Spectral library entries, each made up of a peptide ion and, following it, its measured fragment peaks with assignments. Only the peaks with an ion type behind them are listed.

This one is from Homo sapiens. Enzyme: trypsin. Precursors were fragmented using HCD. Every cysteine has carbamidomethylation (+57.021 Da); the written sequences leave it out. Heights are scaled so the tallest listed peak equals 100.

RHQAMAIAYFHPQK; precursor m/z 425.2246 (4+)
101.0717, 26 imm. Q
104.0536, 41 imm. M
110.0720, 89 imm. H
112.0876, 8 imm. R-17
120.0814, 53 imm. F
129.1029, 19 y1-18
130.0868, 12 y1-17
136.0762, 90 imm. Y
147.1134, 10 y1
147.5878, 20 b2^2+
157.1342, 54 internal AI-28
175.0907, 21 internal AM-28
185.1292, 28 internal AI
198.1245, 6 internal PQ-28
202.6120, 13 b3-18^2+
203.0856, 24 internal AM
203.1040, 8 b3-17^2+
207.1136, 20 internal AY-28
211.6173, 100 b3^2+
226.1194, 33 internal PQ
235.1087, 9 internal AY
235.1195, 12 internal HP
247.1358, 73 b4^2+
256.1660, 9 internal AIA
257.1405, 9 internal FH-28
257.1614, 7 y2-18
258.1454, 11 y2-17
266.1253, 8 internal HQ
266.1731, 8 a2
274.1227, 7 internal AMA
275.1721, 10 y2
277.1415, 8 b2-17
285.1354, 13 internal FH
294.1682, 47 b2
304.1429, 7 b5-17^2+
312.6562, 29 b5^2+
337.1628, 9 internal HQA
339.6622, 6 b6-17^2+
348.1747, 40 b6^2+
354.2145, 6 y3-18
355.1987, 6 y3-17
372.2251, 93 y3
404.7171, 18 b7^2+
410.2121, 7 y6^2+
422.2269, 24 b3
440.2360, 9 b8^2+
445.7305, 10 y7^2+
448.1992, 19 internal YFH
465.2695, 21 a4
491.2736, 20 y4-18
493.2643, 58 b4
509.2845, 18 y4
519.2365, 23 internal AYFH
596.3100, 6 a5
607.2786, 6 b5-17
624.3048, 21 b5
656.3530, 27 y5
667.3469, 11 a6
678.3153, 10 b6-17
695.3425, 54 b6
808.4252, 10 b7
819.4169, 35 y6
879.4648, 20 b8
890.4543, 54 y7
1003.5370, 9 y8
1042.5273, 8 b9
1074.5743, 6 y9
Conf.: 99%